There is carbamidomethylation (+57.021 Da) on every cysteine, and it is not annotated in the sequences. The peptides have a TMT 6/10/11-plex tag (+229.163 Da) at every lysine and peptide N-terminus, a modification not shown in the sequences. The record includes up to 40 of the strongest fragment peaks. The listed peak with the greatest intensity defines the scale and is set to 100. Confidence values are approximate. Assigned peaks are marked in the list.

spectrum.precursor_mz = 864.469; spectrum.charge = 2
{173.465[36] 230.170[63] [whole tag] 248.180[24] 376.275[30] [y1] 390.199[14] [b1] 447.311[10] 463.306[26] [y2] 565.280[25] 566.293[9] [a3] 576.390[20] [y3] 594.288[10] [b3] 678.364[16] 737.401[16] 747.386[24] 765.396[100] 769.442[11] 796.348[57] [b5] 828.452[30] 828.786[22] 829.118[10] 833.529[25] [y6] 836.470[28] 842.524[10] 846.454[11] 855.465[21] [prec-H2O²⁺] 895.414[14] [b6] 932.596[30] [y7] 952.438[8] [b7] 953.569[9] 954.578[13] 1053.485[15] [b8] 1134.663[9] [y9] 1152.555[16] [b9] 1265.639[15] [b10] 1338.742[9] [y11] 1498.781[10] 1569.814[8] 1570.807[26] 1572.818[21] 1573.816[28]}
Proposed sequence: CGFSDVGTVLSK
Confidence in the match: firm
Other contenders: none
Elemental formula: C70[13C]8H128N16[15N]2O23S
Monoisotopic mass: 1726.9330 Da
Share of listed intensity explained: 45%
Backbone bonds with an ion: 9 of 11
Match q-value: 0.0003
Protein's organism: Chaetomium thermophilum
Observed mass: 1726.923 Da

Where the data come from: The biological material was derived from Thermochaetoides thermophila. Conditions of this sample: strain: CGMCC 3.17990; material: mycelium; medium: CCM medium; time: 3 days growth; temperature: 30, 50 and 55 °C mixed in one TMT set; fraction: 13. The proteins underwent trypsin digestion. Run on Q Exactive Plus, fragmented with HCD.